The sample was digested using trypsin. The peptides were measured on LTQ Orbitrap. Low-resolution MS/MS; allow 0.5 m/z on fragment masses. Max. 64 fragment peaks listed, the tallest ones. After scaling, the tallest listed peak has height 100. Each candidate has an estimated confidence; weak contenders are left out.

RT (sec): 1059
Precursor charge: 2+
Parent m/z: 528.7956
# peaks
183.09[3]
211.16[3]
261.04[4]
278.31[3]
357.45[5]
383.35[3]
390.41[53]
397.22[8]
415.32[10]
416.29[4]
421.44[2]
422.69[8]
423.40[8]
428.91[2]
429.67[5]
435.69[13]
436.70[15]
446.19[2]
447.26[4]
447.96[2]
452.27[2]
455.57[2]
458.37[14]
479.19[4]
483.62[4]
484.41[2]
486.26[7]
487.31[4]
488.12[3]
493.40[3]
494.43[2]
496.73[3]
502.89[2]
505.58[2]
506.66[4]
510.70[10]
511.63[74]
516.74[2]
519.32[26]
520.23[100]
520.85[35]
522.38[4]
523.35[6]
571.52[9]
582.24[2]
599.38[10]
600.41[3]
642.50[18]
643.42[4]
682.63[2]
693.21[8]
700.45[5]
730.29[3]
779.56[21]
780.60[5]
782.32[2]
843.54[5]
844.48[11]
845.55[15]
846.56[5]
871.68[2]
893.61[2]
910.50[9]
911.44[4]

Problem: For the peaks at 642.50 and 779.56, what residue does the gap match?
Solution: It works out to 137.06, which fits histidine (H) (residue mass 137.06).

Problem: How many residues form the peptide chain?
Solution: 9 residues.

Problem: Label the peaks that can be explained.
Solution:
m/z 357.45: y3 +PLK
m/z 458.37: y4 +T
m/z 571.52: y5 +I
m/z 642.50: y6 +A
m/z 779.56: y7 +H
m/z 390.41: y7 2+
m/z 278.31: b2 +YN
m/z 415.32: b3 +H
m/z 486.26: b4 +A
m/z 599.38: b5 +I
m/z 700.45: b6 +T
m/z 910.50: b8 +PL
m/z 397.22: b3-H2O
m/z 582.24: b5-NH3
m/z 520.23: precursor-H2O 2+
m/z 416.29: b3 M+1
m/z 600.41: b5 M+1
m/z 643.42: y6 M+1
m/z 780.60: y7 M+1
m/z 911.44: b8 M+1

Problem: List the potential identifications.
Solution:
* YNHAITPLK 99%

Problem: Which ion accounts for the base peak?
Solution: What appears at m/z 520.23 is precursor-H2O 2+, namely the whole peptide after loss of water.

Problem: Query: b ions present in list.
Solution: b2, b3, b4, b5, b6 and b8.

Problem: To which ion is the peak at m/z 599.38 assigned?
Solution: The ion observed at m/z 599.38 is b5. It represents the first 5 residues (YNHAI), charge 1+.

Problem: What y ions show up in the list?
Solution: y3, y4, y5, y6 and y7.